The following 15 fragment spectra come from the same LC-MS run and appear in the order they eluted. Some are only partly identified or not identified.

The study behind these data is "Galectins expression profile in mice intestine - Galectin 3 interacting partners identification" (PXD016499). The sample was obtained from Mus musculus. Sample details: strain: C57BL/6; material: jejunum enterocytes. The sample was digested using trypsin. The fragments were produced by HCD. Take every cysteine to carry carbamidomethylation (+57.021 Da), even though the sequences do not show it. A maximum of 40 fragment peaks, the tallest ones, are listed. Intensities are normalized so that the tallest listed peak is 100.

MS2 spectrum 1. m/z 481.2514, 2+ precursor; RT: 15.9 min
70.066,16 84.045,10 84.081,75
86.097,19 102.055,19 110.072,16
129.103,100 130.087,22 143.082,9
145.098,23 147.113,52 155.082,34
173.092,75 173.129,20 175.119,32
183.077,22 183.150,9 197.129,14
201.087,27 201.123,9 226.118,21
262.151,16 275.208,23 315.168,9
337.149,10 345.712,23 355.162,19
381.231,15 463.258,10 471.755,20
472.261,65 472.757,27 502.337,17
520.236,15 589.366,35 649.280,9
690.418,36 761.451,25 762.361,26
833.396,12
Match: KALEEESR
Match probability: 90%
Alternative assignments: none
Mods: none | Theoretical neutral mass: 960.4876 Da | Mass error: +0.6 ppm | Intensity explained: 22% | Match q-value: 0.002 | Protein's organism: Mus musculus | Measured neutral mass: 960.488 Da
Matched peaks: 175.119 -> y1 | 262.151 -> y2 | 520.236 -> y4 | 649.280 -> y5 | 762.361 -> y6 | 833.396 -> y7 | 84.045 -> immonium E-H2O | 84.081 -> immonium K-NH3 | 86.097 -> immonium L/I | 102.055 -> immonium E

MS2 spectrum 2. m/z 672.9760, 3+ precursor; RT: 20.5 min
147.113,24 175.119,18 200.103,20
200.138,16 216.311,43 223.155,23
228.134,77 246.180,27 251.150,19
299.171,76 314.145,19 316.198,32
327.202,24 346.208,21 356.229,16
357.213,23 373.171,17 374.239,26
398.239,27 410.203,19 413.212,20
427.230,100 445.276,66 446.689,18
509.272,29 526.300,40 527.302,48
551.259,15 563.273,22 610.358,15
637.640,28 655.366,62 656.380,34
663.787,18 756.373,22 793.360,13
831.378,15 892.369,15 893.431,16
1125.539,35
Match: GQHEVHGM[+15.9949]PSANAHNTWK
Match probability: 90%
Alternative assignments: none
Mods: oxidation on M8 | Theoretical neutral mass: 2015.9020 Da | Mass error: +2.0 ppm | Intensity explained: 14% | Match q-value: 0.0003 | Protein's organism: Mus musculus | Measured neutral mass: 2015.906 Da
Matched peaks: 147.113 -> y1 | 756.373 -> y6 | 1125.539 -> y10 | 563.273 -> y10 2+ | 551.259 -> b5 | 373.171 -> b7 2+ | 892.369 -> b8 | 446.689 -> b8 2+

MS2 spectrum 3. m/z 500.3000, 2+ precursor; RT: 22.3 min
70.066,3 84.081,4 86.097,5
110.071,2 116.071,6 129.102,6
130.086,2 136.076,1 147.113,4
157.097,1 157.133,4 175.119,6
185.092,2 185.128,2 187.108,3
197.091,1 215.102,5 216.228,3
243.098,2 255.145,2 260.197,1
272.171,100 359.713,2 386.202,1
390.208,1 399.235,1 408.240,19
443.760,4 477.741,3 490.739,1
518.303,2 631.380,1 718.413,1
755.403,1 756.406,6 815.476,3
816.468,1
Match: IAPSLKSQR
Match probability: 99%
Alternative assignments: none
Mods: none | Theoretical neutral mass: 998.5873 Da | Mass error: -1.8 ppm | Intensity explained: 27% | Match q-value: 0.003 | Protein's organism: Mus musculus | Measured neutral mass: 998.585 Da
Matched peaks: 175.119 -> y1 | 390.208 -> y3 | 518.303 -> y4 | 631.380 -> y5 | 718.413 -> y6 | 359.713 -> y6 2+ | 815.476 -> y7 | 408.240 -> y7 2+ | 443.760 -> y8 2+ | 185.128 -> b2 | 399.235 -> y7-H2O 2+ | 157.133 -> a2 | 70.066 -> immonium P | 84.081 -> immonium K-NH3 | 86.097 -> immonium L/I

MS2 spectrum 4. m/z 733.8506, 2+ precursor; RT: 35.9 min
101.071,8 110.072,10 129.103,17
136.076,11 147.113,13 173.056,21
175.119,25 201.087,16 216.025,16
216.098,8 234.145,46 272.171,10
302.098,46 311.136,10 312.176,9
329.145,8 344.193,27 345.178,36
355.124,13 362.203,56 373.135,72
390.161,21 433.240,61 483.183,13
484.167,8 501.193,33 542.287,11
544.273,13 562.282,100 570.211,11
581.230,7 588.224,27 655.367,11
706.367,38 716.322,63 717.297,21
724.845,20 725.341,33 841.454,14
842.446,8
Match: QTSDGHWLMVHR
Match probability: 90%
Alternative assignments: none
Mods: none | Theoretical neutral mass: 1465.6885 Da | Mass error: -1.2 ppm | Intensity explained: 14% | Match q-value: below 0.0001 | Protein's organism: Mus musculus | Measured neutral mass: 1465.687 Da
Matched peaks: 175.119 -> y1 | 312.176 -> y2 | 542.287 -> y4 | 655.367 -> y5 | 841.454 -> y6 | 101.071 -> a1 | 724.845 -> p-H2O 2+ | 725.341 -> p-NH3 2+ | 110.072 -> immonium H

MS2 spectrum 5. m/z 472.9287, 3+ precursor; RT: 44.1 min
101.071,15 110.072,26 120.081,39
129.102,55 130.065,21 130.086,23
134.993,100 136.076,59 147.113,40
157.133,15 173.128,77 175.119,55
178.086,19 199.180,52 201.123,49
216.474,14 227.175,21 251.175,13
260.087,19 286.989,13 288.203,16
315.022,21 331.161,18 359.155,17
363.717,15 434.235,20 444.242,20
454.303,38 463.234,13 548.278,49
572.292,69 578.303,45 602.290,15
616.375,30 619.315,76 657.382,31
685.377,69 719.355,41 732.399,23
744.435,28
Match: RWTQLLANSATR
Match probability: 99%
Alternative assignments: none
Mods: none | Theoretical neutral mass: 1415.7633 Da | Mass error: +0.7 ppm | Intensity explained: 31% | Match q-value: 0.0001 | Protein's organism: Mus musculus | Measured neutral mass: 1415.764 Da
Matched peaks: 175.119 -> y1 | 434.235 -> y4 | 548.278 -> y5 | 619.315 -> y6 | 732.399 -> y7 | 572.292 -> b4 | 685.377 -> b5 | 602.290 -> y6-NH3 | 657.382 -> a5 | 101.071 -> immonium Q

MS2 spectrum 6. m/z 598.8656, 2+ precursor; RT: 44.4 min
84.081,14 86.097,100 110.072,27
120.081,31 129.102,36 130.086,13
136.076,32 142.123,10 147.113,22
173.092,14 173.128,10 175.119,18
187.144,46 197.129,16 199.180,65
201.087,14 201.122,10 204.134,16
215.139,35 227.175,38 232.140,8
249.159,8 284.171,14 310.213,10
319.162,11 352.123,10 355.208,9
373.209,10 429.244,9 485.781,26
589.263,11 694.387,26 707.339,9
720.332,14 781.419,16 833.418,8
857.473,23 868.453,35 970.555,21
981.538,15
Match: LILGGLEKPEK
Match probability: 90%
Alternative assignments: none
Mods: none | Theoretical neutral mass: 1195.7176 Da | Mass error: -0.8 ppm | Intensity explained: 44% | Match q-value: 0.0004 | Protein's organism: Mus musculus | Measured neutral mass: 1195.717 Da
Matched peaks: 147.113 -> y1 | 373.209 -> y3 | 857.473 -> y8 | 429.244 -> y8 2+ | 970.555 -> y9 | 485.781 -> y9 2+ | 227.175 -> b2 | 129.102 -> y1-H2O | 130.086 -> y1-NH3 | 199.180 -> a2 | 84.081 -> immonium K-NH3 | 86.097 -> immonium L/I
Looks chimeric with: LTISSPLEAHK, charge 2, m/z 598.34; its peaks: 215.139 -> b2 | 284.171 -> y2 | 355.208 -> y3 | 694.387 -> y6 | 781.419 -> y7 | 868.453 -> y8 | 981.538 -> y9

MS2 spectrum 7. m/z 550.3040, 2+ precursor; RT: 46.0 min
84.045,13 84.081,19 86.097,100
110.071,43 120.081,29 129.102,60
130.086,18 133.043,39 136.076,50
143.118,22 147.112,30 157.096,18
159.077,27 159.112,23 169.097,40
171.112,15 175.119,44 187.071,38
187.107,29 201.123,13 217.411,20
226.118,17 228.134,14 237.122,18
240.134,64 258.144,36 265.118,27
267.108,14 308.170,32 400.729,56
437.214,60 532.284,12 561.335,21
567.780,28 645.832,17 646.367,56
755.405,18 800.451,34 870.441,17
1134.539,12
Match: GELPQVEVTK
Match probability: 90%
Alternative assignments: none
Mods: none | Theoretical neutral mass: 1098.5921 Da | Mass error: +1.2 ppm | Intensity explained: 32% | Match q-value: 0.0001 | Protein's organism: Mus musculus | Measured neutral mass: 1098.593 Da
Matched peaks: 147.112 -> y1 | 800.451 -> y7 | 400.729 -> y7 2+ | 187.071 -> b2 | 129.102 -> y1-H2O | 130.086 -> y1-NH3 | 159.077 -> a2 | 84.045 -> immonium E-H2O | 84.081 -> immonium K-NH3 | 86.097 -> immonium L/I

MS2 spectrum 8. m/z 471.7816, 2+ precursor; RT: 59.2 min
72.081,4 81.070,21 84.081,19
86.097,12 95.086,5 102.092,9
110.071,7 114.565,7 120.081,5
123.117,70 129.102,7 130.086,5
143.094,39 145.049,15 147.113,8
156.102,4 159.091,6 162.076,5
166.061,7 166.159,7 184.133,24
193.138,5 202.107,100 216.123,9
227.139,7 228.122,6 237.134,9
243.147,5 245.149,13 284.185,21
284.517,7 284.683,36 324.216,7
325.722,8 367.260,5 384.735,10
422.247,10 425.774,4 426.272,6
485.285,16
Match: VHFLWIK
Match probability: 90%
Alternative assignments: none
Mods: none | Theoretical neutral mass: 941.5487 Da | Mass error: -0.1 ppm | Intensity explained: 16% | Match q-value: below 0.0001 | Protein's organism: Mus musculus | Measured neutral mass: 941.549 Da
Matched peaks: 147.113 -> y1 | 422.247 -> y6 2+ | 237.134 -> b2 | 129.102 -> y1-H2O | 130.086 -> y1-NH3 | 72.081 -> immonium V | 84.081 -> immonium K-NH3 | 86.097 -> immonium L/I | 110.071 -> immonium H | 120.081 -> immonium F | 159.091 -> immonium W

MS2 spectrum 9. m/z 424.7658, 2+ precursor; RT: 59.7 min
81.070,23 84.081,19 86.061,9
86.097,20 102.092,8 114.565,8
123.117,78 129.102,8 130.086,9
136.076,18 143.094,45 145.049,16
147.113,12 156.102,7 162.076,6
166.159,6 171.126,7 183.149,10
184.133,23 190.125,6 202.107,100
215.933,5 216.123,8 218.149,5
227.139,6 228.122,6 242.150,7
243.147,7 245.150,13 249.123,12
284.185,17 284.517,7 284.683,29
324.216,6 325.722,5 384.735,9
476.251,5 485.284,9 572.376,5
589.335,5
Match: IYQALIK
Match probability: 65%
Alternative assignments: YLSPKLK (10%); AGISFIIK (5%)
Another sequence also explains some of the peaks.
Measured neutral mass: 847.517 Da
Matched peaks, assuming the first: 147.113 -> y1 | 572.376 -> y5 | 476.251 -> b4 | 589.335 -> b5 | 129.102 -> y1-H2O | 130.086 -> y1-NH3 | 84.081 -> immonium K-NH3 | 86.097 -> immonium L/I | 136.076 -> immonium Y

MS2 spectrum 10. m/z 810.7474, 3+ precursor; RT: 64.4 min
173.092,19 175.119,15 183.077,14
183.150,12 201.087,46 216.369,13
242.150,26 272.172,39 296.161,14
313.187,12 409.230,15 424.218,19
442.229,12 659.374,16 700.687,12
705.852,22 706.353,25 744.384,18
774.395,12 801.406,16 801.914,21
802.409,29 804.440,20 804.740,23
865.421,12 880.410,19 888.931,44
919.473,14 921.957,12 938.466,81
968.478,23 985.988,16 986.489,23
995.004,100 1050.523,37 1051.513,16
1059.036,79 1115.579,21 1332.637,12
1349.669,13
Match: EAIQLVNTREEVEDLCRLDK
Match probability: 90%
Alternative assignments: none
Mods: only the fixed ones | Theoretical neutral mass: 2429.2220 Da | Mass error: -0.7 ppm | Intensity explained: 63% | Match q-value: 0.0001 | Protein's organism: Mus musculus | Measured neutral mass: 2429.220 Da
Matched peaks: 804.440 -> y6 | 919.473 -> y7 | 888.931 -> y14 2+ | 938.466 -> y15 2+ | 995.004 -> y16 2+ | 1059.036 -> y17 2+ | 1115.579 -> y18 2+ | 201.087 -> b2 | 442.229 -> b4 | 880.410 -> y14-NH3 2+ | 986.489 -> y16-NH3 2+ | 1050.523 -> y17-NH3 2+ | 183.077 -> b2-H2O | 296.161 -> b3-H2O | 424.218 -> b4-H2O | 173.092 -> a2 | 804.740 -> p-H2O 3+ | 242.150 -> internal-IQ | 313.187 -> internal-AIQ

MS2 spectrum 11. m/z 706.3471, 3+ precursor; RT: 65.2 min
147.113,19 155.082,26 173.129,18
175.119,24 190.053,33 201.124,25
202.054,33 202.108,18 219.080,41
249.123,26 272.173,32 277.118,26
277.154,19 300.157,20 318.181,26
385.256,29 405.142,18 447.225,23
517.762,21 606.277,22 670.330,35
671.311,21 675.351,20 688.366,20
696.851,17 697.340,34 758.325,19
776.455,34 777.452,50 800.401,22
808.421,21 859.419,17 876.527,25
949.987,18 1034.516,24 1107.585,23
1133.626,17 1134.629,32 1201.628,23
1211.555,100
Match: AM[+15.9949]EGIFIKPGADLSTGHDEL
Match probability: 90%
Alternative assignments: none
Mods: oxidation on M2 | Theoretical neutral mass: 2116.0147 Da | Mass error: +2.3 ppm | Intensity explained: 36% | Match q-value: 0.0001 | Protein's organism: Mus musculus | Measured neutral mass: 2116.019 Da
Matched peaks: 671.311 -> y6 | 758.325 -> y7 | 1211.555 -> y12 | 606.277 -> y12 2+ | 670.330 -> y13 2+ | 800.401 -> y15 2+ | 949.987 -> y18 2+ | 219.080 -> b2 | 405.142 -> b4 | 155.082 -> b2-CH4SO | 300.157 -> internal-EGI | 318.181 -> internal-GIF | 447.225 -> internal-EGIF

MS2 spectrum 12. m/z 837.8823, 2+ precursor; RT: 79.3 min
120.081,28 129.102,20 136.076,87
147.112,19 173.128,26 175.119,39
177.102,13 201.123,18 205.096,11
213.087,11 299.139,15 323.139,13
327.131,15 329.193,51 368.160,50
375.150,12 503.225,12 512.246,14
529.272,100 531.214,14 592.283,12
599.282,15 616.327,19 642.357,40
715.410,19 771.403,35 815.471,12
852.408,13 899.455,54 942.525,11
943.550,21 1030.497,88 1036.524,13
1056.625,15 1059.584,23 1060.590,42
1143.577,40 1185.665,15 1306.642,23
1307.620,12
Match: SLSLCNM[+15.9949]FLDEMAK
Match probability: 40%
Alternative assignments: SLSLCNMFLDEM[+15.9949]AK (20%)
Same sequence; the site is what is uncertain.
Measured neutral mass: 1673.750 Da
Matched peaks, assuming the first: 147.112 -> y1 | 201.123 -> b2 | 129.102 -> y1-H2O | 173.128 -> a2 | 120.081 -> immonium F
Looks chimeric with: GFYYLMQELPQER, charge 2, m/z 837.40; its peaks: 175.119 -> y1 | 205.096 -> b2 | 368.160 -> b3 | 529.272 -> y4 | 642.357 -> y5 | 771.403 -> y6 | 899.455 -> y7 | 1030.497 -> y8 | 1143.577 -> y9 | 1306.642 -> y10

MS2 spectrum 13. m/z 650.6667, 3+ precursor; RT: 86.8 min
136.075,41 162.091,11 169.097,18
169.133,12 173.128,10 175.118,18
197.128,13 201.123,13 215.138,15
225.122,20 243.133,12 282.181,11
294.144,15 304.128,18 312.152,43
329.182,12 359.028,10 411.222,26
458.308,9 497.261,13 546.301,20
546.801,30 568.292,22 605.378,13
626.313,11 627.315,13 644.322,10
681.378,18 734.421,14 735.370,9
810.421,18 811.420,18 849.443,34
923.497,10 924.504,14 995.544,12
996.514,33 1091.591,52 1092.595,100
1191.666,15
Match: ETETVFAPVIQAGM[+15.9949]EALK
Match probability: 60%
Alternative assignments: none
Measured neutral mass: 1948.978 Da
Matched peaks: 735.370 -> y7

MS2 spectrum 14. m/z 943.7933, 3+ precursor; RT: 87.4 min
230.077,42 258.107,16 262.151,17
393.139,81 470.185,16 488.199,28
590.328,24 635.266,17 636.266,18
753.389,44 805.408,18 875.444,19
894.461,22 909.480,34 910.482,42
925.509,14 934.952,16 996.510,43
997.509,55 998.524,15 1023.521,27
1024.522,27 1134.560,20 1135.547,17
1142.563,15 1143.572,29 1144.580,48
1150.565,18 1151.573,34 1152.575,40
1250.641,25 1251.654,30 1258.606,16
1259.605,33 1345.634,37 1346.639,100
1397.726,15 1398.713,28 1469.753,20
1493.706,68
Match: NGTTTACYFGTIHTDSSLILAEITDK
Match probability: 60%
Alternative assignments: none
Measured neutral mass: 2828.358 Da
Matched peaks: 1142.563 -> y20 2+

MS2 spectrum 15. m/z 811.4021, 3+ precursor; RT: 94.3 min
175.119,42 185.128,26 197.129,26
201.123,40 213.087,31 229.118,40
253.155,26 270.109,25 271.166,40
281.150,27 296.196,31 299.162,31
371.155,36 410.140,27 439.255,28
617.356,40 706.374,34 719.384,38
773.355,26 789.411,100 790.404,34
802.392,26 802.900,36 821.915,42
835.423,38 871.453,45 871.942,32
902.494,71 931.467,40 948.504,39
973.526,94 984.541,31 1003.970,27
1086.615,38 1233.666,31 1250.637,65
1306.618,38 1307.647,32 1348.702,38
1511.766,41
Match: LDYNNAVMYDFLALGDINKDK
Match probability: 99%
Alternative assignments: none
Mods: none | Theoretical neutral mass: 2431.1730 Da | Mass error: +4.7 ppm | Intensity explained: 45% | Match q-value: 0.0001 | Protein's organism: Mus musculus | Measured neutral mass: 2431.184 Da
Matched peaks: 617.356 -> y5 | 789.411 -> y7 | 902.494 -> y8 | 973.526 -> y9 | 1086.615 -> y10 | 1233.666 -> y11 | 1348.702 -> y12 | 1511.766 -> y13 | 821.915 -> y14 2+ | 871.453 -> y15 2+ | 229.118 -> b2 | 773.355 -> b7-NH3 | 201.123 -> a2 | 185.128 -> internal-LA | 410.140 -> internal-MYD